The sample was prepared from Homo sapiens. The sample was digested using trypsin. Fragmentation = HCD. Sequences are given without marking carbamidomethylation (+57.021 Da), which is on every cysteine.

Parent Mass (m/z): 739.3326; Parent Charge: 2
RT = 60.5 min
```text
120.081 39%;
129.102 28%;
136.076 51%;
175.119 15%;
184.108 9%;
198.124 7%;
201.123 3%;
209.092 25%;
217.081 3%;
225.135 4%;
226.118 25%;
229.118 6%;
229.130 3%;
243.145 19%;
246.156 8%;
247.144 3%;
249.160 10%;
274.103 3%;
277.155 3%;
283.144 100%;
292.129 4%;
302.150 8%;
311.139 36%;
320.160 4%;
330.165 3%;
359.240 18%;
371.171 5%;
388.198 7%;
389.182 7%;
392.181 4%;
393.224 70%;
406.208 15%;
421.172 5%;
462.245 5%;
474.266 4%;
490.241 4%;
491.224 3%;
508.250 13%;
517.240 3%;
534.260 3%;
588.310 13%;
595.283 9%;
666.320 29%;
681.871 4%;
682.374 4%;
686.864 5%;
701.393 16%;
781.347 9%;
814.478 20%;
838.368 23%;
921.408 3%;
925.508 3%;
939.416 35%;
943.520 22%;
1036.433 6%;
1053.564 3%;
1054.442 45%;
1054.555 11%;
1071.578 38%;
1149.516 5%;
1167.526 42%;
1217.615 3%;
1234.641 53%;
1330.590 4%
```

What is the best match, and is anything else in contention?
FYLDTGDASN[Deamidated]FAR (confidence 0.99)

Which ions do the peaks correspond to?
120.081 immonium F; 136.076 immonium Y; 175.119 y1; 201.123 int LD-CO; 217.081 int DT; 229.118 int LD; 229.130 y2-NH3; 246.156 y2; 249.160 int YL-CO; 274.103 int DTG; 277.155 int YL; 283.144 a2; 311.139 b2; 330.165 int LDT; 392.181 int YLD; 393.224 y3; 406.208 b3-H2O; 421.172 int ASN[Deamidated]F; 490.241 y4-H2O; 491.224 y4-NH3; 508.250 y4; 595.283 y5; 666.320 y6; 781.347 y7; 838.368 y8; 921.408 y9-H2O; 939.416 y9; 1036.433 y10-H2O; 1054.442 y10; 1149.516 y11-H2O; 1167.526 y11; 1330.590 y12